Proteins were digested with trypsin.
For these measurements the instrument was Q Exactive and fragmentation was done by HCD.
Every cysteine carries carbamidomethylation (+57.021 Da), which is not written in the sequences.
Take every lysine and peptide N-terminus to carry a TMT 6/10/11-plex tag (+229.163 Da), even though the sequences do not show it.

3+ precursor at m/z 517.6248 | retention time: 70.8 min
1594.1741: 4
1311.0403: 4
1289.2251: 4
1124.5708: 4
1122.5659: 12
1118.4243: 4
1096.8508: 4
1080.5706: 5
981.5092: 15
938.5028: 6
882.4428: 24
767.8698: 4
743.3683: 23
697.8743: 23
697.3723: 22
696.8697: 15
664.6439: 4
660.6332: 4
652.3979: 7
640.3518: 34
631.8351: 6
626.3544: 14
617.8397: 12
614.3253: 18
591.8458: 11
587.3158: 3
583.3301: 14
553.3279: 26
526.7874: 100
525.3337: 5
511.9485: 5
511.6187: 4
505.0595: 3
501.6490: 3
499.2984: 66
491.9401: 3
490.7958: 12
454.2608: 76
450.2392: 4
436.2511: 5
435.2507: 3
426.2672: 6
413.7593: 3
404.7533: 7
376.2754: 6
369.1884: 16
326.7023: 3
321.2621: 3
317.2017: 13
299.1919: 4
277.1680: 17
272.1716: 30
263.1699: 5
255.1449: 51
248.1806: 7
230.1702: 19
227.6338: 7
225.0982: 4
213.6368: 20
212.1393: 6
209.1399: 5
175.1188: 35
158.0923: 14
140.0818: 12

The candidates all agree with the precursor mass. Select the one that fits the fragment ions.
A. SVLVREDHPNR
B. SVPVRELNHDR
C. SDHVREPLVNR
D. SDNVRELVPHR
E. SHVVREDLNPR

Answer: E, SHVVREDLNPR.

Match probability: 99%
Ion assignments:
526.7874 → b7++
454.2608 → b2+
499.2984 → y4+
255.1449 → y2-NH3+
175.1188 → y1+
640.3518 → b9++
272.1716 → y2+
553.3279 → b3+
882.4428 → y7-NH3+
743.3683 → y6+
230.1702 → tag ion
614.3253 → y5+
277.1680 → b3++
369.1884 → y3-NH3+
981.5092 → y8-NH3+
583.3301 → b8++
158.0923 → y1-NH3+
317.2017 → b1+
617.8397 → y10++
404.7533 → b5++
227.6338 → b2++
652.3979 → b4+
426.2672 → a2+
631.8351 → b9-NH3++
1080.5706 → y9-NH3+
436.2511 → b2-H2O+
525.3337 → a3+
511.9485 → p-NH3+++
450.2392 → y7++
511.6187 → p-H2O+++
326.7023 → b4++